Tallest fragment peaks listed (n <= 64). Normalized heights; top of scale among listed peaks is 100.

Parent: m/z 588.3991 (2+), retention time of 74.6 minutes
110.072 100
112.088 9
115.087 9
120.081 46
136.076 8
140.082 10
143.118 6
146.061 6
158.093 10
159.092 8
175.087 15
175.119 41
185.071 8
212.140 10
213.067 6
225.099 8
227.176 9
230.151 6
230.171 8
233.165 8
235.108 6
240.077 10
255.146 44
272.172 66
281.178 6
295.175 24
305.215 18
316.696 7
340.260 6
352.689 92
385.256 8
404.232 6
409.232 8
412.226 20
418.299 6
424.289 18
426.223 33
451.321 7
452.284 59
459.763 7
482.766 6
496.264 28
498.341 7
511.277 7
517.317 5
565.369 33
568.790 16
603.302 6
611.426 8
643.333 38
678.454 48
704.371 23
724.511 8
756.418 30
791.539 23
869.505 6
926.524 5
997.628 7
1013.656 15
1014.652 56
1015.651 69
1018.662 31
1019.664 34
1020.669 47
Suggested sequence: (+304.21)-FIIIIPR (firm, 99%)
Modified residues: a TMTpro tag on the N-terminus | Chemical formula: C52[13C]7H99N11[15N]2O11 | Calculated mass: 1174.7763 Da | Mass error: +6.3 ppm | Intensity explained: 34% | Protein: Nonsense-mediated mRNA decay factor SMG5 (Smg5, Q6ZPY2) | Protein positions: 881-887 | Protein's organism: Mus musculus | Observed mass: 1174.784 Da
Fragment matches:
175.119: y1
272.172: y2
385.256: y3
498.341: y4
611.426: y5
724.511: y6
452.284: b1
565.369: b2
678.454: b3
791.539: b4
158.093: y1-NH3
255.146: y2-NH3
424.289: a1
340.260: III internal
112.088: imm R-NH3
120.081: imm F
305.215: whole tag

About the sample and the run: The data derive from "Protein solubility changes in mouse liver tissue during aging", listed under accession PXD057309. Species of origin: Mus musculus. The protease here was trypsin. The spectra come from Orbitrap Exploris 480, and fragmentation was by HCD.